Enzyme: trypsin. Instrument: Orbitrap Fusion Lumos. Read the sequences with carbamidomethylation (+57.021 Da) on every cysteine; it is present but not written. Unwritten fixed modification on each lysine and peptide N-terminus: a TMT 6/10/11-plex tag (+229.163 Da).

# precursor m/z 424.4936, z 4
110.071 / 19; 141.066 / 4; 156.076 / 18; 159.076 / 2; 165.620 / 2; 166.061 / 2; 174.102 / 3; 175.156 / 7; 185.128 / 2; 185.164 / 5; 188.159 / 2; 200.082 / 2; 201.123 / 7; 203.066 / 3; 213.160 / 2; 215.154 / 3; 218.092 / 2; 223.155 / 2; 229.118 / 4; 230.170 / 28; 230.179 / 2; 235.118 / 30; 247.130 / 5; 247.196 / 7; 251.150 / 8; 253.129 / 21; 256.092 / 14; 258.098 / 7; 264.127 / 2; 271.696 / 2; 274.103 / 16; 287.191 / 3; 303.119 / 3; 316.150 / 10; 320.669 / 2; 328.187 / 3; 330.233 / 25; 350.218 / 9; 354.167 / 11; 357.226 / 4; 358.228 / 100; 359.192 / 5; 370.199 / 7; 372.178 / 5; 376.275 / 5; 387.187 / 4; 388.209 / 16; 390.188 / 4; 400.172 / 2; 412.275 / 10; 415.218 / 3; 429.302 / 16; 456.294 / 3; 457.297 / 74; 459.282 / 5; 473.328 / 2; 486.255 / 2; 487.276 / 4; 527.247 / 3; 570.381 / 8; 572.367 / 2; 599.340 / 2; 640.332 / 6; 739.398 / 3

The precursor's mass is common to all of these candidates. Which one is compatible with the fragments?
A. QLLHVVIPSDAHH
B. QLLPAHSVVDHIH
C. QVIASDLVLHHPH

QVIASDLVLHHPH, option C.

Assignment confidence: near certain
Fragment ions:
- b1, 358.228
- b2, 457.297
- y2-H2O, 235.118
- intact tag, 230.170
- a1, 330.233
- y2, 253.129
- imm(H), 110.071
- y1, 156.076
- ASD internal, 274.103
- a2, 429.302
- LHH internal, 388.209
- ASD-H2O internal, 256.092
- SDL internal, 316.150
- VLH internal, 350.218
- LH internal, 251.150
- b3, 570.381
- DL-CO internal, 201.123
- y6²⁺, 370.199
- y5, 640.332
- VI-CO internal, 185.164
- y3-H2O, 372.178
- DL internal, 229.118
- VLHH internal, 487.276
- IASD internal, 387.187
- y3, 390.188
- AS-H2O internal, 141.066
- SD internal, 203.066
- y4, 527.247
- DLV internal, 328.187
- y6, 739.398
- SDLV internal, 415.218
- AS internal, 159.076
- y4²⁺, 264.127
- VI internal, 213.160
- y5²⁺, 320.669
- LH-CO internal, 223.155
- IA internal, 185.128